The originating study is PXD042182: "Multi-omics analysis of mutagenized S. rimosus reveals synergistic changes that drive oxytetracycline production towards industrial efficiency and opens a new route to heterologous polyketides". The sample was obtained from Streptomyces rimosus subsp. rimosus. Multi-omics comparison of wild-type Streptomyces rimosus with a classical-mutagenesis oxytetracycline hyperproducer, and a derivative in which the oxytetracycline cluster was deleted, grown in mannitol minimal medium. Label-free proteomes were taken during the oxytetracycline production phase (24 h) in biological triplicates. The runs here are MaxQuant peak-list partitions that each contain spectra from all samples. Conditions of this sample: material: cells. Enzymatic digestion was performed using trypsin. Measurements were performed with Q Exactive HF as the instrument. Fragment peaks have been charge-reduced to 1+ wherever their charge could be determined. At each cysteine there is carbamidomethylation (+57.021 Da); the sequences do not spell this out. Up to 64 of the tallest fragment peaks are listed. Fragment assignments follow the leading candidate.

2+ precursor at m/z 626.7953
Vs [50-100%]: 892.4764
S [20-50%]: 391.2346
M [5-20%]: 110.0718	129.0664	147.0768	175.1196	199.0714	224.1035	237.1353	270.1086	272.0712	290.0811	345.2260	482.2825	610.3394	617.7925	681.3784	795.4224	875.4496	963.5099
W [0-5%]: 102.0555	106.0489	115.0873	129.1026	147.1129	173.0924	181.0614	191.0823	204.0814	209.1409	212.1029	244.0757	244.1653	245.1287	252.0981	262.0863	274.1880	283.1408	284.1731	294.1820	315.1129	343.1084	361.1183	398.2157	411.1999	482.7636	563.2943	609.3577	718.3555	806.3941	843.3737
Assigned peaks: 892.4764 y8, 963.5099 y9, 482.2825 y4, 272.0712 b2-H2O, 610.3394 y5, 175.1196 y1, 290.0811 b2, 795.4224 y7, 875.4496 y8-NH3, 681.3784 y6, 345.2260 y3, 110.0718 imm H, 617.7925 prec-H2O^2, 212.1029 internal-PN, 343.1084 b3-H2O, 274.1880 y2, 361.1183 b3, 283.1408 internal-APN, 262.0863 a2, 102.0555 a1, 411.1999 internal-PNAQ, 398.2157 y7^2
Proposed peptides:
- ECAPNAQHAVR 99%
Modifications: only the fixed ones | Error: -1.4 ppm | Bonds covered: 9 of 10 | Source protein: NADH dehydrogenase-like protein (SRIMR7_21370, A0ABY3Z3K9) | Species: Streptomyces rimosus | Observed mass: 1251.576 Da | Stretches of unproven order: E1-C2